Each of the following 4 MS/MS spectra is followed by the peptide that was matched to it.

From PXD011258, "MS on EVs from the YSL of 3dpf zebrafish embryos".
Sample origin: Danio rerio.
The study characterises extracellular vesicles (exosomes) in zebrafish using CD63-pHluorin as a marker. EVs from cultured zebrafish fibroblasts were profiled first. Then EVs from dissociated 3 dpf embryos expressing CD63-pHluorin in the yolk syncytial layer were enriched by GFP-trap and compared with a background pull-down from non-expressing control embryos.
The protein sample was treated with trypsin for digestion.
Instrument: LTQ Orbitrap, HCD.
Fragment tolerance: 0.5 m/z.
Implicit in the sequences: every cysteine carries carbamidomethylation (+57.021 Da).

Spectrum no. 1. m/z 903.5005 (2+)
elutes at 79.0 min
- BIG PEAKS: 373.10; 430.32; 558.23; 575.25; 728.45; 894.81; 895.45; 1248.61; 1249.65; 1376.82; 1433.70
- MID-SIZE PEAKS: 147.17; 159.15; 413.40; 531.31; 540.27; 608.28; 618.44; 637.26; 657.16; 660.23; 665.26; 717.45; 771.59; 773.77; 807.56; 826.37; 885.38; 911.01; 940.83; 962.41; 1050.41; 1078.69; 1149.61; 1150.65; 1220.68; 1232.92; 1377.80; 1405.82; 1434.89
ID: RVIQYFATVAVQGPEK
Reliability: 0.99
Modifications: none | Error: +1.6 ppm | Bond coverage: 8 of 15 | Observed mass: 1804.986 Da
Identified fragments:
- 147.17: y1 +K
- 373.10: y3 +PE
- 430.32: y4 +G
- 558.23: y5 +Q
- 657.16: y6 +V
- 728.45: y7 +A
- 660.23: b5
- 807.56: b6 +F
- 1078.69: b9 +ATV
- 1149.61: b10 +A
- 575.25: b10^2+
- 1248.61: b11 +V
- 1376.82: b12 +Q
- 1433.70: b13 +G
- 717.45: b13^2+
- 540.27: y5-18
- 962.41: b8-17
- 1220.68: a11
- 1405.82: a13
- 894.81: parent-18^2+
- 895.45: parent-17^2+
- 1150.65: b10 isotope
- 1249.65: b11 isotope
- 1377.80: b12 isotope
- 1434.89: b13 isotope

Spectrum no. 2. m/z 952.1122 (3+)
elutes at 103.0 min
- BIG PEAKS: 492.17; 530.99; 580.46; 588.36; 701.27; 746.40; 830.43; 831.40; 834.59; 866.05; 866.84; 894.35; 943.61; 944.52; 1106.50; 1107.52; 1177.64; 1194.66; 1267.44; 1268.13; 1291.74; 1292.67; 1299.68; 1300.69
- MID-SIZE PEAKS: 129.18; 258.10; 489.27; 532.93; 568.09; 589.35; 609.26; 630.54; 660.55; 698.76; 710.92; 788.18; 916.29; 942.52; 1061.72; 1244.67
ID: EQPLDDEM[Oxidation]KDAFQNAYLELGGLGER
Reliability: 0.90
Modifications: oxidation on M8 | Error: +0.7 ppm | Bond coverage: 9 of 24 | Observed mass: 2853.315 Da
Identified fragments:
- 588.36: y6
- 701.27: y7 +L
- 830.43: y8 +E
- 943.61: y9 +L
- 1106.50: y10 +Y
- 1177.64: y11 +A
- 1291.74: y12 +N
- 258.10: b2 +EQ
- 609.26: b10^2+
- 589.35: y6 isotope
- 1107.52: y10 isotope

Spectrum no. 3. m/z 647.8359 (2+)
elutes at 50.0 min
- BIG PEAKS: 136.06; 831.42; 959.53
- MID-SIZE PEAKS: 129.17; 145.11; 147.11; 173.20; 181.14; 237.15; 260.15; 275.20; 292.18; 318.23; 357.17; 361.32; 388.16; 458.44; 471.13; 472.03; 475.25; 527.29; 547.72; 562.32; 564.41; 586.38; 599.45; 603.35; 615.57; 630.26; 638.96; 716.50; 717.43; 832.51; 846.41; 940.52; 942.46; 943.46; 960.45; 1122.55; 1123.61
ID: ATYQDIQNTIK
Reliability: 0.99
Modifications: none | Error: +0.6 ppm | Bond coverage: 9 of 10 | Observed mass: 1293.657 Da
Identified fragments:
- 147.11: y1 +K
- 260.15: y2 +I
- 361.32: y3 +T
- 475.25: y4 +N
- 603.35: y5 +Q
- 716.50: y6 +I
- 831.42: y7 +D
- 959.53: y8 +Q
- 1122.55: y9 +Y
- 173.20: b2 +AT
- 129.17: y1-18
- 942.46: y8-17
- 318.23: b3-18
- 145.11: a2
- 638.96: parent-18^2+
- 136.06: immonium Y
- 832.51: y7 isotope
- 943.46: y8-17 isotope
- 960.45: y8 isotope
- 1123.61: y9 isotope

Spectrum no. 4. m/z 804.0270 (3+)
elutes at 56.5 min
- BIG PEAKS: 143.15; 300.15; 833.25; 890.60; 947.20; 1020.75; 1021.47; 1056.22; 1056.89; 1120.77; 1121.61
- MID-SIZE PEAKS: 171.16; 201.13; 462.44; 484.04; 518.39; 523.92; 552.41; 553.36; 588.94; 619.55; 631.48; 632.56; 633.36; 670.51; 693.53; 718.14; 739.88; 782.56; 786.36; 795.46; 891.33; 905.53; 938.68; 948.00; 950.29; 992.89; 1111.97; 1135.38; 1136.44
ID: AVEAFIDTQGDEAEEEERESR
Reliability: 0.90
Modifications: none | Error: +1.0 ppm | Bond coverage: 8 of 20 | Observed mass: 2409.059 Da
Identified fragments:
- 632.56: y10^2+
- 782.56: y13^2+ +QGD
- 833.25: y14^2+ +T
- 890.60: y15^2+ +D
- 947.20: y16^2+ +I
- 1020.75: y17^2+ +F
- 1056.22: y18^2+ +A
- 1120.77: y19^2+ +E
- 171.16: b2 +AV
- 300.15: b3 +E
- 518.39: b5 +AF
- 631.48: b6 +I
- 143.15: a2